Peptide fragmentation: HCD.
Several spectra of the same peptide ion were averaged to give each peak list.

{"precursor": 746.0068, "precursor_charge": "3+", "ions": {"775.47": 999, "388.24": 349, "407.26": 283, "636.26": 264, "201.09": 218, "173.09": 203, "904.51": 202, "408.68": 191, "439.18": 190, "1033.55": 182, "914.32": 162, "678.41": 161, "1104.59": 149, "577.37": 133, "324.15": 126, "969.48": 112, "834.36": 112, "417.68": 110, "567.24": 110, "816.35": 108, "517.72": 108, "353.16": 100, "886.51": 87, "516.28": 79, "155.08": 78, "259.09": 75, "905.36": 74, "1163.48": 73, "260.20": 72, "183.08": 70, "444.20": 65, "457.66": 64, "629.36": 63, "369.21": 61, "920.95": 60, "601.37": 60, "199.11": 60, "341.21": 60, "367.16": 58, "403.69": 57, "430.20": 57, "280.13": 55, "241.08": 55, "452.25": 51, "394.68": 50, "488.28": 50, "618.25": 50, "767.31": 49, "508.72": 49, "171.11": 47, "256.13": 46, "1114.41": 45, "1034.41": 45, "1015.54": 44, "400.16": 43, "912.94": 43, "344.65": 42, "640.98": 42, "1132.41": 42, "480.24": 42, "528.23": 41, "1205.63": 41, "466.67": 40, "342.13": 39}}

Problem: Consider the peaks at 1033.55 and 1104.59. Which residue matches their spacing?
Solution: They sit 71.04 apart, and that matches alanine (A) (residue mass 71.04).

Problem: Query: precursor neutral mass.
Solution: Neutral mass: 2234.999 Da; formula: (m/z − 1.00728) × 3.

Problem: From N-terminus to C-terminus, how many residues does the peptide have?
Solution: The peptide is 20 residues long.

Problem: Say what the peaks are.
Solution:
260.20 y2
407.26 y3
577.37 y5
678.41 y6
775.47 y7
388.24 y7^2+
904.51 y8
1033.55 y9
1104.59 y10
1205.63 y11
201.09 b2
767.31 b7
1132.41 b10
886.51 y8-H2O
1015.54 y9-H2O
920.95 y17-H3PO4^2+
969.48 y18-H3PO4^2+
183.08 b2-H2O
280.13 b3-H2O
1114.41 b10-H2O
173.09 a2
171.11 internal GI
199.11 internal PT
241.08 internal EE-H2O
256.13 internal PTG
259.09 internal EE
324.15 internal PPE
342.13 internal PED
369.21 internal PTGI
439.18 internal PPED
516.28 internal PTGIF
528.23 internal PTAEE
567.24 internal PPEDQ
629.36 internal PTGIFL

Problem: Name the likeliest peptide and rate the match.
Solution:
* EAPPEDQS[Phospho]PTAEEPTGIFLK	99%

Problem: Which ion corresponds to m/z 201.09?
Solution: Identity of m/z 201.09: b2 - the first 2 residues (EA), charge 1+.

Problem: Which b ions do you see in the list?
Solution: b2, b7 and b10.

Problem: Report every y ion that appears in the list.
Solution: y2, y3, y5, y6, y7, y8, y9, y10 and y11.